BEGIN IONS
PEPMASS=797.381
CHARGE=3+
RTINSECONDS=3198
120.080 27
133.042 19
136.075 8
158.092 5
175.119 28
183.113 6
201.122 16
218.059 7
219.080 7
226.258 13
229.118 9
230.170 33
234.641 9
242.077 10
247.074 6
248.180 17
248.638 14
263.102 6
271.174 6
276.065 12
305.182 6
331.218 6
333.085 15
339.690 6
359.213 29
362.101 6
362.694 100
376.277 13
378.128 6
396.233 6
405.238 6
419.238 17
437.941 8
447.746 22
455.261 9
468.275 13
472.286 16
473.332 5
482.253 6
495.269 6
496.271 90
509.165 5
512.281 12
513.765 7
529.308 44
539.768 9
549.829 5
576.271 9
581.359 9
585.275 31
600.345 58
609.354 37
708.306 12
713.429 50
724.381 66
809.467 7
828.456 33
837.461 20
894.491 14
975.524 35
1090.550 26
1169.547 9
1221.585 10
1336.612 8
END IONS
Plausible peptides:
1. (tmt)-EHIN(deam)LGC(cam)DMDFDIAGPSIR | 0.99
Modifications: a TMT 6/10/11-plex tag on the N-terminus, deamidation on N4 and carbamidomethylation on C7
Share of listed intensity explained: 88%
Bond coverage: 16 of 18
Protein: Non-selective voltage-gated ion channel VDAC1 (VDAC1, P21796)
Observed mass: 2389.121 Da
Order not fixed by the main ion series: P16-I18
Ion assignments:
F immonium	120.080
C(cam) immonium	133.042
y1-NH3	158.092
y1	175.119
int SI-H2O	183.113
int SI	201.122
int GC(cam)	218.059
int DM-CO	219.080
int IN(deam)	229.118
whole tag	230.170
int DM	247.074
b2++	248.638
int DF	263.102
y2-NH3	271.174
int C(cam)D	276.065
b3++	305.182
a1	331.218
int GC(cam)D	333.085
b1	359.213
int DMD	362.101
b4++	362.694
int DFD	378.128
b5++	419.238
b6++	447.746
y4-NH3	455.261
a2	468.275
y4	472.286
b2	496.271
int DMDF	509.165
y5-NH3	512.281
y5	529.308
b8-H2O++	576.271
a3	581.359
b8++	585.275
y6	600.345
b3	609.354
b10++	708.306
y7	713.429
b4	724.381
a5	809.467
y8	828.456
b5	837.461
b6	894.491
y9	975.524
y10	1090.550
b8	1169.547
y11	1221.585
y12	1336.612

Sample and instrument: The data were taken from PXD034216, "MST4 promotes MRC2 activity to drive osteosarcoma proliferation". The sample originates from Homo sapiens. Sample conditions: strain: SaOS-2; material: osteosarcoma cells; tmt mix: MST4 overexpression and empty vector control, three replicates each. The peptides result from digestion with trypsin. MS instrument: Orbitrap Fusion | fragmentation: HCD.